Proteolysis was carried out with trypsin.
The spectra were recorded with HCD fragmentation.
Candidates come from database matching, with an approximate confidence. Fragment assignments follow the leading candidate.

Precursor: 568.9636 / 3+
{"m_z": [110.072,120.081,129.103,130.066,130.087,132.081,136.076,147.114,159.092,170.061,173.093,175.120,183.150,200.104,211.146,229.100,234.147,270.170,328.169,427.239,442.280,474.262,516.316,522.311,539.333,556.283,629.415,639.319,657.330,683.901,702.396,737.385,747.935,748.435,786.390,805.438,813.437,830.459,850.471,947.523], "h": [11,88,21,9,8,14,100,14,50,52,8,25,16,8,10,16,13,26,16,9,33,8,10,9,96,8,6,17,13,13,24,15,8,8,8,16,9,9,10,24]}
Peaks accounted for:
- y1 +R, 175.120
- y4 +PLG, 442.280
- y5 +P, 539.333
- y5++, 270.170
- y6 +Y, 702.396
- y7 +Q, 830.459
- b2 +PM, 229.100
- b3 +V, 328.169
- b4 +V, 427.239
- b5 +E, 556.283
- b6 +T, 657.330
- y5-NH3, 522.311
- y7-NH3, 813.437
- b6-H2O, 639.319
- b7-H2O, 786.390
- internal PL-CO, 183.150
- internal AQ, 200.104
- internal PL, 211.146
- immonium F, 120.081
- immonium Y, 136.076
First choice: PMVVETFAQYPPLGR
Est. probability: 0.99
Calculated monoisotopic mass: 1703.8705 Da
Precursor mass error: -0.9 ppm
Cleavages seen: 10 of 14
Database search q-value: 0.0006
Neutral mass: 1703.869 Da